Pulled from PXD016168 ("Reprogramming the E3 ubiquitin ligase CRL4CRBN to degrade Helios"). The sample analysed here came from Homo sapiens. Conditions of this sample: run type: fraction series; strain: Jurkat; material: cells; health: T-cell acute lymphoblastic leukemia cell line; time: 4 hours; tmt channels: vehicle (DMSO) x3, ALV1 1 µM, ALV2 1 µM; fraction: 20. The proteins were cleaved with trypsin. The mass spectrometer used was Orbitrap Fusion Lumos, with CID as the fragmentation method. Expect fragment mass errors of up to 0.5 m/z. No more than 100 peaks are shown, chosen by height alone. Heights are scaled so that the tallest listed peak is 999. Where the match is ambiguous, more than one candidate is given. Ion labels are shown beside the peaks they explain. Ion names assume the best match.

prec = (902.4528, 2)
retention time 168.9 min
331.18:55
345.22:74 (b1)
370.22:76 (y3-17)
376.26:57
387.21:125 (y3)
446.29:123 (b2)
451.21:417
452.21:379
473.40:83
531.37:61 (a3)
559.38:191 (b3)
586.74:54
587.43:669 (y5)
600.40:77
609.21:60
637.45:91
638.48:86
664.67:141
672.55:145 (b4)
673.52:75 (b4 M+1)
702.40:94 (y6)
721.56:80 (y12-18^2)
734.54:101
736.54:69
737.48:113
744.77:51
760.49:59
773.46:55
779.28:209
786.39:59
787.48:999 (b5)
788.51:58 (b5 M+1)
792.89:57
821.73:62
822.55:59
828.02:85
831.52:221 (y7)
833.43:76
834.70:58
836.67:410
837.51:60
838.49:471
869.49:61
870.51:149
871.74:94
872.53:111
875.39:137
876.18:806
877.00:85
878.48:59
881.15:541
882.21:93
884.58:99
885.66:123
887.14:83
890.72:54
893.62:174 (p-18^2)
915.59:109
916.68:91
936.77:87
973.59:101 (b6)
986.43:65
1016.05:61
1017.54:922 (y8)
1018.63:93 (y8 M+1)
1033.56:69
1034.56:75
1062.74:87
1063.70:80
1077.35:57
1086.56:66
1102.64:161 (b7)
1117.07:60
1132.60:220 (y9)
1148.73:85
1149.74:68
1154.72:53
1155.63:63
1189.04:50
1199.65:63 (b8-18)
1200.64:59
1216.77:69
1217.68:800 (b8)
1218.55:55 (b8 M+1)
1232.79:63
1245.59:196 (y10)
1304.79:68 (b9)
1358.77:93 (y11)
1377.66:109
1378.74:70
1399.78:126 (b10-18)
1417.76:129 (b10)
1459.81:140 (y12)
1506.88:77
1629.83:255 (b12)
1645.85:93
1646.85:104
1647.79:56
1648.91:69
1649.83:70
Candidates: {"[+229.1629]-DTILDWEDSLPDR": "99%"}
PTMs: a TMT 6/10/11-plex tag on the N-terminus; Chemical formula: C76[13C]4H123N18[15N]O28; Precursor mass error: +1.2 ppm; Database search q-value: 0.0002; Protein's organism: Homo sapiens; Order not fixed by the main ion series: P11-D12